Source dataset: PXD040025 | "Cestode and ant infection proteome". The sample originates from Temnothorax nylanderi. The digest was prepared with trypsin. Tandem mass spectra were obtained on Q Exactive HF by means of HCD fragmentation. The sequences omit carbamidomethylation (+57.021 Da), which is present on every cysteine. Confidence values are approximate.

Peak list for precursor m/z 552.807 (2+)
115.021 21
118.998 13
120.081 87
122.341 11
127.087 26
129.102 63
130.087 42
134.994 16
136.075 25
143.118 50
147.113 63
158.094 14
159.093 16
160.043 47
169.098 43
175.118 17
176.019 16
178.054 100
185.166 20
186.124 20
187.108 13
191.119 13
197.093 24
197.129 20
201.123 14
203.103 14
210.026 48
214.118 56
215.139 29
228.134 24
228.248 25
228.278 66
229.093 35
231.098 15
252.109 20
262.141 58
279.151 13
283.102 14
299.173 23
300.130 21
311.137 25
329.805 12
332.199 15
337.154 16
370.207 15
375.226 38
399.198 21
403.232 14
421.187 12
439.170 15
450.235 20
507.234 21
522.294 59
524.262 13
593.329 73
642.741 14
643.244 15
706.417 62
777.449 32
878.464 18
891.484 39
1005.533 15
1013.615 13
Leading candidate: VNNALAFLDK
Estimated confidence: 99%
Runners-up: -
PTMs: none; Formula: C50H81N13O15; Explained intensity: 47%; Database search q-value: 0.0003
Annotation:
120.081	immonium F
129.102	y1-H2O+
130.087	y1-NH3+
147.113	y1+
186.124	a2+
197.093	b2-NH3+
214.118	b2+
262.141	y2+
299.173	internal NAL
300.130	internal NNA
311.137	b3-NH3+
332.199	internal LAF
370.207	internal NALA
375.226	y3+
399.198	b4+
403.232	internal ALAF
522.294	y4+
593.329	y5+
706.417	y6+
777.449	y7+
891.484	y8+
1005.533	y9+